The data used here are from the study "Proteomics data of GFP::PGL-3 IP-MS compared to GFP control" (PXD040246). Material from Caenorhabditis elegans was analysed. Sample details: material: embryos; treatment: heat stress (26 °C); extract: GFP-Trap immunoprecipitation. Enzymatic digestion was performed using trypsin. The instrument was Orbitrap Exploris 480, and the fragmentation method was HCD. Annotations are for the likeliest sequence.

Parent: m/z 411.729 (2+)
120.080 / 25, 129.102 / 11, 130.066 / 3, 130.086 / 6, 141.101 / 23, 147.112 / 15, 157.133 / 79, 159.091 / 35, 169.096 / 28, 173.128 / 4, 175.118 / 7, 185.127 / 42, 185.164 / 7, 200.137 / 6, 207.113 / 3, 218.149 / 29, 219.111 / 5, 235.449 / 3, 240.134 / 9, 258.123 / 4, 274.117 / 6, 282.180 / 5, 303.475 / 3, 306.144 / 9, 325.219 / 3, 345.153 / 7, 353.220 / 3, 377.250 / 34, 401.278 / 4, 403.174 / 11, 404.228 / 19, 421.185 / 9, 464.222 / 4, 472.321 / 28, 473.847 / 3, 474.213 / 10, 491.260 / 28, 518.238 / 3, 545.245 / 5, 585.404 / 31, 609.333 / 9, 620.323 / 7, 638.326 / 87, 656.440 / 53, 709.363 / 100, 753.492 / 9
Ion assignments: 147.112 y1, 218.149 y2, 404.228 y3, 491.260 y4, 638.326 y5, 709.363 y6, 185.127 b2, 129.102 y1-H2O, 130.086 y1-NH3, 200.137 y2-H2O, 157.133 a2, 219.111 internal-AF, 258.123 internal-WA, 274.117 internal-SW, 306.144 internal-AFS, 345.153 internal-SWA, 403.174 internal-FSW-H2O, 421.185 internal-FSW, 120.080 Imm-F, 159.091 Imm-W
Putative peptide: IAFSWAK - secure, 99%
Formula: C41H59N9O9
Intensity explained: 64%
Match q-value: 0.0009
Protein match: Phospholipid/glycerol acyltransferase domain-containing protein (acl-14, A0A486WXW2)
Location: 375-381
Observed mass: 821.443 Da
Order taken from the database: none